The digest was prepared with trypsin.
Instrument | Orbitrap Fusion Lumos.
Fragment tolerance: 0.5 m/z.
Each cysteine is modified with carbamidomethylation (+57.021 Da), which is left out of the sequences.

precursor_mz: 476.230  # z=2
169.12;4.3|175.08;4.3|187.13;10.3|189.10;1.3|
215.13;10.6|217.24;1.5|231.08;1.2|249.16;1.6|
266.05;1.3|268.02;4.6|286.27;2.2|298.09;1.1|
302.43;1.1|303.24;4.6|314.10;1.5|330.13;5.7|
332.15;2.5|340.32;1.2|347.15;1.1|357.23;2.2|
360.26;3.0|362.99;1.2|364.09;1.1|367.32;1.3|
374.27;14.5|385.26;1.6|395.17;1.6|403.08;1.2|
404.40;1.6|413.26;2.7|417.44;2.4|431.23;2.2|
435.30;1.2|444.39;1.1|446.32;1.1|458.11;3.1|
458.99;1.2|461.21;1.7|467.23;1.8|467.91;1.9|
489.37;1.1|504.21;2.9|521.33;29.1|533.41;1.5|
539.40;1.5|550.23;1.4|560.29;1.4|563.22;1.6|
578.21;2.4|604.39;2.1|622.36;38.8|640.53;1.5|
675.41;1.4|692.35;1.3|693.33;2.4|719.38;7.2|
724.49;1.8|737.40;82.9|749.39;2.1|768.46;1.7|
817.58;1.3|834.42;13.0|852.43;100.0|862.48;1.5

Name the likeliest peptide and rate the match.
VDDTFAQR
Probability: 99%
Runners-up: none found

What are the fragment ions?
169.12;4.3 ?|175.08;4.3 y1|187.13;10.3 a2|189.10;1.3 ?|
215.13;10.6 b2|217.24;1.5 ?|231.08;1.2 ?|249.16;1.6 ?|
266.05;1.3 ?|268.02;4.6 ?|286.27;2.2 y2-NH3|298.09;1.1 ?|
302.43;1.1 ?|303.24;4.6 y2|314.10;1.5 ?|330.13;5.7 b3|
332.15;2.5 ?|340.32;1.2 ?|347.15;1.1 ?|357.23;2.2 y3-NH3|
360.26;3.0 y6-H2O^2|362.99;1.2 ?|364.09;1.1 ?|367.32;1.3 ?|
374.27;14.5 y3|385.26;1.6 ?|395.17;1.6 ?|403.08;1.2 ?|
404.40;1.6 ?|413.26;2.7 b4-H2O|417.44;2.4 ?|431.23;2.2 b4|
435.30;1.2 ?|444.39;1.1 ?|446.32;1.1 ?|458.11;3.1 ?|
458.99;1.2 ?|461.21;1.7 ?|467.23;1.8 ?|467.91;1.9 ?|
489.37;1.1 ?|504.21;2.9 y4-NH3|521.33;29.1 y4|533.41;1.5 ?|
539.40;1.5 ?|550.23;1.4 ?|560.29;1.4 ?|563.22;1.6 ?|
578.21;2.4 b5|604.39;2.1 y5-H2O|622.36;38.8 y5|640.53;1.5 ?|
675.41;1.4 ?|692.35;1.3 ?|693.33;2.4 ?|719.38;7.2 y6-H2O|
724.49;1.8 ?|737.40;82.9 y6|749.39;2.1 a7|768.46;1.7 ?|
817.58;1.3 ?|834.42;13.0 y7-H2O|852.43;100.0 y7|862.48;1.5 ?

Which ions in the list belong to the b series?
b2, b3, b4 and b5.